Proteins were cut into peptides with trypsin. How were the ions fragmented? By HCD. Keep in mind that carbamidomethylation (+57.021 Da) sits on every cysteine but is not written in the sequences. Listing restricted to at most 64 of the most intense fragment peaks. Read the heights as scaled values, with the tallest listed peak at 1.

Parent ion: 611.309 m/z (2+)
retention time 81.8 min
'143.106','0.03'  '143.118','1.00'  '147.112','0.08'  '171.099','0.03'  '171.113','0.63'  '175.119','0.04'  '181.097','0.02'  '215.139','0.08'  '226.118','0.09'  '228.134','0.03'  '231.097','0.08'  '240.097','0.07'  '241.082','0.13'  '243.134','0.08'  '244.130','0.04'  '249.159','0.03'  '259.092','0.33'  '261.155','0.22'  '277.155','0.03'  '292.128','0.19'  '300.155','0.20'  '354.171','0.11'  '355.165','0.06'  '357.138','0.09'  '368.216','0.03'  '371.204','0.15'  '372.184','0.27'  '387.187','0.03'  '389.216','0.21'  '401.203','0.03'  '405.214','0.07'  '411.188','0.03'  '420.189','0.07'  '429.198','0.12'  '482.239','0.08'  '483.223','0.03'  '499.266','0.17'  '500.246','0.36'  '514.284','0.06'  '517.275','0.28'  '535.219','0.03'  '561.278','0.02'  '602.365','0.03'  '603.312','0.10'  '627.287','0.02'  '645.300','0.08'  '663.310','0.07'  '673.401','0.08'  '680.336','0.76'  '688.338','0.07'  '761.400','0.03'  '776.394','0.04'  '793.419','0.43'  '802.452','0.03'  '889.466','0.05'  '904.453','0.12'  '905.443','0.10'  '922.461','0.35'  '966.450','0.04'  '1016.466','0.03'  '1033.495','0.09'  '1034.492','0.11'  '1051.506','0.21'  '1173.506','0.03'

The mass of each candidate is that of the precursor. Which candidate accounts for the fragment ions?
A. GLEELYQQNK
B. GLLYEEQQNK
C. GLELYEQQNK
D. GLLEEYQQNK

Best fit: A
Series b and y, matched ions: 11 for A, 6 for B, 8 for C and 7 for D.

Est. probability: 99%
Matched peaks: a2+ 143.12, y1+ 147.11, b2+ 171.11, int. LE-CO 215.14, int. EE-CO 231.10, int. EE-H2O 241.08, int. LE 243.13, y2-NH3+ 244.13, int. LY-CO 249.16, int. EE 259.09, y2+ 261.16, int. LY 277.16, int. YQ 292.13, b3+ 300.16, y3-H2O+ 371.20, y3-NH3+ 372.18, y3+ 389.22, a4+ 401.20, int. LYQ 405.21, b4-H2O+ 411.19, int. YQQ 420.19, b4+ 429.20, y4-NH3+ 500.25, y4+ 517.28, y5-NH3+ 663.31, y5+ 680.34, y6-NH3+ 776.39, y6+ 793.42, y7-H2O+ 904.45, y7-NH3+ 905.44, y7+ 922.46, y8-H2O+ 1033.50, y8-H2O+ isotope 1034.49, y8+ 1051.51